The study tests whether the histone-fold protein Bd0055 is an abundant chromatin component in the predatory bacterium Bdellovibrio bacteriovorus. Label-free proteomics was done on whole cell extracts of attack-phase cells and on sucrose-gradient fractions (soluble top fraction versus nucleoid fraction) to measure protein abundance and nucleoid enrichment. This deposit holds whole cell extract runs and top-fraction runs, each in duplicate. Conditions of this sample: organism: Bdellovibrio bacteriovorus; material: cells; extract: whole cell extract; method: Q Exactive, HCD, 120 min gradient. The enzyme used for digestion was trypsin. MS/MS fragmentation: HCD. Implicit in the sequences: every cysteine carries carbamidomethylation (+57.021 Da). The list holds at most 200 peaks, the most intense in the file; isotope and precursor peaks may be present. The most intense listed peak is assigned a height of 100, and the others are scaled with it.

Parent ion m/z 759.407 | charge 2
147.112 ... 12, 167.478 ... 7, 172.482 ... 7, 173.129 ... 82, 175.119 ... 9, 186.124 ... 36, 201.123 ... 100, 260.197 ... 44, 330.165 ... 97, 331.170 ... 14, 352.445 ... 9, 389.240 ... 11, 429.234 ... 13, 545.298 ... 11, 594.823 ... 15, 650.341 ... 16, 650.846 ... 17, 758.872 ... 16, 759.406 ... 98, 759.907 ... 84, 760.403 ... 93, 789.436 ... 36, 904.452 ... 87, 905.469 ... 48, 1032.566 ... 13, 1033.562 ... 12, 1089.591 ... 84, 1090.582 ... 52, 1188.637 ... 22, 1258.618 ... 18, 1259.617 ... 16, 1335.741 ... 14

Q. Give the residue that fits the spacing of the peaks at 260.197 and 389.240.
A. Gap 129.043: glutamate (E), residue mass 129.043.

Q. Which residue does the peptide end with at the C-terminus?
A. K (lysine).

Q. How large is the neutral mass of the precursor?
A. The expression (m/z − 1.00728) × 2 evaluates to 1516.799 Da.

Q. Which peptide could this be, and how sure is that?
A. SLEVGKN[+0.9840]GETLELK
Certainty: 0.99
Alternatives: -

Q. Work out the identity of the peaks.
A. 201.123 b2 | 759.406 parent++ | 330.165 b3 | 760.403 parent++ 13C2 | 904.452 y8 | 1089.591 y10 | 759.907 parent++ 13C | 173.129 a2 | 260.197 y2 | 186.124 internal-GK | 789.436 y7 | 1188.637 y11 | 1258.618 b12 | 650.846 y12-NH3++ | 650.341 y12-H2O++ | 1259.617 b12 13C | 594.823 y11++ | 331.170 b3 13C | 429.234 b4 | 1032.566 y9 | 1033.562 y9 13C | 147.112 y1 | 389.240 y3 | 545.298 y10++

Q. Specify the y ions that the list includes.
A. y1, y2, y3, y7, y8, y9, y10 and y11.

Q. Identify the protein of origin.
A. DUF2796 domain-containing protein (B9G79_13115, A0A1Z3NAG2, Bdellovibrio bacteriovorus), residues 152 to 165.